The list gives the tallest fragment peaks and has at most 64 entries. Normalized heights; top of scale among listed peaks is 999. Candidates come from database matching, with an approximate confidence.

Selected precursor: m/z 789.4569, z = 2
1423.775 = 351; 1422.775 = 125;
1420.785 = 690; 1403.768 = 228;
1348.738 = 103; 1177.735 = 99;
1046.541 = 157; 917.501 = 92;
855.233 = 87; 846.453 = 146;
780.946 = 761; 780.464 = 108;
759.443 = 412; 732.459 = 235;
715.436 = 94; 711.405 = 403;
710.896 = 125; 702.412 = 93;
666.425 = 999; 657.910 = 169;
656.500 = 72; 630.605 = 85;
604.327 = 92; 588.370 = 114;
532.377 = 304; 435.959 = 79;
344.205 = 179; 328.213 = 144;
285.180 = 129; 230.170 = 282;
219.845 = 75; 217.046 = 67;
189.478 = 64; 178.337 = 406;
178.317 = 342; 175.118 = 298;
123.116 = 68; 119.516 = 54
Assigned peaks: 175.118: y1, 532.377: y2, 732.459: y4, 666.425: y7^2+, 604.327: b3, 846.453: b5, 917.501: b6, 1046.541: b7, 702.412: b8^2+, 715.436: y4-NH3, 657.910: y7-NH3^2+, 780.464: p-H2O^2+, 780.946: p-NH3^2+, 230.170: intact tag
Putative IDs:
1. MDK[+229.1629]LEAEK[+229.1629]R (0.99)
Modified residues: a TMT 6/10/11-plex tag on K3 and a TMT 6/10/11-plex tag on K8
Precursor mass error: -1.3 ppm
Explained intensity: 46%
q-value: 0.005
Source protein: Coiled-coil domain-containing protein 6 (CCDC6, Q16204)
Position in protein: 221-229
Species: Homo sapiens
Residues whose order the peaks leave open: M1-D2, L4-E5

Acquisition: The sample was sourced from Homo sapiens. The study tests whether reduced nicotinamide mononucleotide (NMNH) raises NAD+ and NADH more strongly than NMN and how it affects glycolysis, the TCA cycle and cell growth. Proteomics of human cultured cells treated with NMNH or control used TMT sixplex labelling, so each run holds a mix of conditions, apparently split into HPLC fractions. Experimental condition: material: cultured cells. Peptides were produced with trypsin as the protease. MS/MS on Orbitrap Fusion Lumos, fragmentation by HCD.